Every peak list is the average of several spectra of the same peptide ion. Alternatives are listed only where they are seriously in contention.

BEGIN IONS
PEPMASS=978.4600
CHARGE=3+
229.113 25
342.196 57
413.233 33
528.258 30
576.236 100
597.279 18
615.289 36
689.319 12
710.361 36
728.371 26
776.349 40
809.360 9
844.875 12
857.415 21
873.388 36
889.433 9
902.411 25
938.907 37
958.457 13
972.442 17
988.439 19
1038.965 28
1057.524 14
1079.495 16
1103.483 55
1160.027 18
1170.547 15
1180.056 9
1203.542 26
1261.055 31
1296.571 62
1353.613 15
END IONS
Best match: DLIADSIETVMGAQHYDANISIPGC[Carbamidomethyl]DK 0.99
Modifications: carbamidomethylation on C25; Elemental formula: C124H197N33O45S2; Intensity explained: 97%; Bonds covered: 16 of 26
Explained peaks: 229.11 is b2, 342.20 is b3, 413.23 is b4, 528.26 is b5, 576.24 is y5, 597.28 is b6-H2O, 615.29 is b6, 689.32 is y6, 710.36 is b7-H2O, 728.37 is b7, 776.35 is y7, 809.36 is y14 2+, 844.88 is y15 2+, 857.42 is b8, 873.39 is y16 2+, 889.43 is y8, 902.41 is y25 3+, 938.91 is y17 2+, 958.46 is b9, 972.44 is p-H2O 3+, 988.44 is y18 2+, 1038.97 is y19 2+, 1057.52 is b10, 1079.50 is b20 2+, 1103.48 is y20 2+, 1160.03 is y21 2+, 1170.55 is b11-H2O, 1203.54 is y22 2+, 1261.06 is y23 2+, 1296.57 is y24 2+

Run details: organism=Zea mays. The spectra were recorded with CID fragmentation.